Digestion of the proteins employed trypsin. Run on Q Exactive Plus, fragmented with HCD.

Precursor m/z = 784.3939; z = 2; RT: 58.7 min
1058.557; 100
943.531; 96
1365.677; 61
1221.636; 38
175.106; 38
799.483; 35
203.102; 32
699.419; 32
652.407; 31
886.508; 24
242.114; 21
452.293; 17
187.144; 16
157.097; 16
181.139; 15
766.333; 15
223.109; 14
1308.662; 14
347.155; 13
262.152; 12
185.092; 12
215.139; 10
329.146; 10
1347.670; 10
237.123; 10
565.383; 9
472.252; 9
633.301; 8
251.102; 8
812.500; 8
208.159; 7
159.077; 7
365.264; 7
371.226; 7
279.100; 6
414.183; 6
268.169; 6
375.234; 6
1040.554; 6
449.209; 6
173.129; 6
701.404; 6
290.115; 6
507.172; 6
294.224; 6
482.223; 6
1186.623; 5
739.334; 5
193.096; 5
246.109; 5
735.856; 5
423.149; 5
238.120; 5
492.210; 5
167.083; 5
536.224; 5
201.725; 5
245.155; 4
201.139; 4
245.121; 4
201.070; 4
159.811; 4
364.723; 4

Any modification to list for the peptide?
Modified: yes (a heavy SILAC label on R15).

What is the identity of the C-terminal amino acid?
Arginine (R).

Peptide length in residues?
Length: 15 residues.

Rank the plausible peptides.
TTGSYDGSFSLSALR[+6.0201] [confident, 99%]

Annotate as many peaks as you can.
181.139  y1
294.224  y2
365.264  y3
452.293  y4
565.383  y5
652.407  y6
799.483  y7
886.508  y8
943.531  y9
1058.557  y10
1221.636  y11
1308.662  y12
1365.677  y13
203.102  b2
347.155  b4
1040.554  y10-H2O
1347.670  y13-H2O
185.092  b2-H2O
242.114  b3-H2O
329.146  b4-H2O
492.210  b5-H2O
175.106  a2
159.077  TG internal
223.109  SY-CO internal
246.109  TGS internal
251.102  SY internal
279.100  YD internal
423.149  GSYD internal

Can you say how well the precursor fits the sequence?
With a calculated m/z of 784.3883, the error comes to +7.1 ppm.

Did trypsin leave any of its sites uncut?
Zero.

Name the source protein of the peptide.
ATR-interacting protein (ATRIP, Q8WXE1), residues 362 to 376.